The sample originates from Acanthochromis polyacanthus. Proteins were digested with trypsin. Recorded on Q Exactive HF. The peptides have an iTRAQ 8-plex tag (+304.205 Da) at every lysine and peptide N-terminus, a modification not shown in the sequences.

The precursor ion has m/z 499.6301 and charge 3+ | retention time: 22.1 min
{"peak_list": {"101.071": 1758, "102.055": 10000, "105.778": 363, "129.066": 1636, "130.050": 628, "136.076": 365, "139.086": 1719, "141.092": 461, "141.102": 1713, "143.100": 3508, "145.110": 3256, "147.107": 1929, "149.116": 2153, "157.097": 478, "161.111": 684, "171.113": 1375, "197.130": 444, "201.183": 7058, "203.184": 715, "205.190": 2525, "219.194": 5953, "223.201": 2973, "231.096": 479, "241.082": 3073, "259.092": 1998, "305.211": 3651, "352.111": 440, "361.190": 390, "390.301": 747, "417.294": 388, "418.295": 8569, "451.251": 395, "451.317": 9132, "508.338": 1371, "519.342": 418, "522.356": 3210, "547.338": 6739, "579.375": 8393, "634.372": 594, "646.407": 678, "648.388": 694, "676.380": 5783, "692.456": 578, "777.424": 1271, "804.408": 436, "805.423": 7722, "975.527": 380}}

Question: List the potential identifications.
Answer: IEEELGAK (99%)

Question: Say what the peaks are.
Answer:
mz,ion
451.317,y1
522.356,y2
579.375,y3
692.456,y4
418.295,b1
547.338,b2
676.380,b3
805.423,b4
975.527,b6
390.301,a1
519.342,a2
648.388,a3
777.424,a4
101.071,int GA-CO
129.066,int GA
171.113,int LG
231.096,int EE-CO
241.082,int EE-H2O
259.092,int EE
102.055,E immonium
305.211,intact tag

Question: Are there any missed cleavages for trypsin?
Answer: None.

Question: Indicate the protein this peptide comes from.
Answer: phosphopyruvate hydratase (A0A3Q1GHD0), residues 436 to 443.

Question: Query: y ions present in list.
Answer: y1, y2, y3 and y4.